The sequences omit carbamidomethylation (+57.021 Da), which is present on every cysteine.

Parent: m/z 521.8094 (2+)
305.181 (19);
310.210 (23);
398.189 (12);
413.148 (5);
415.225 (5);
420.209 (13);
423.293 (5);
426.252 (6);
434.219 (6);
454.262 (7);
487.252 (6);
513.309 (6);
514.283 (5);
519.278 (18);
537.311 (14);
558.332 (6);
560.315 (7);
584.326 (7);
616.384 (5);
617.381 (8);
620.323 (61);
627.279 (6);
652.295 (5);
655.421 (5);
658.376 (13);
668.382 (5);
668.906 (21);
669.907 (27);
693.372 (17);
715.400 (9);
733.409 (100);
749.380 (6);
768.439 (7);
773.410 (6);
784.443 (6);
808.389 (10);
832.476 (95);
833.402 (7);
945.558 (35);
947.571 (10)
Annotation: 305.181 y3 | 310.210 b3 | 420.209 y4 | 423.293 b4 | 519.278 y5 | 620.323 y6 | 715.400 y7-H2O | 733.409 y7 | 832.476 y8 | 945.558 y9
Top candidate: PLVLTVDGTK (prob. 0.99)
Molecular formula: C47H83N11O15
Precursor error: -2.6 ppm
Share of listed intensity explained: 59%
Protein: Carboxypeptidase S (CCNA_00773, A0A0H3C6J6)
Position in protein: 452-461
Neutral mass: 1041.604 Da

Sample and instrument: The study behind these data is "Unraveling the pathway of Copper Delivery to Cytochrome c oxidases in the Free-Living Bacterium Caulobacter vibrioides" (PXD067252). The sample comes from Caulobacter vibrioides NA1000. Experimental condition: strain: NA1000; material: whole cells. Cleavage enzyme: trypsin. Run on timsTOF Pro.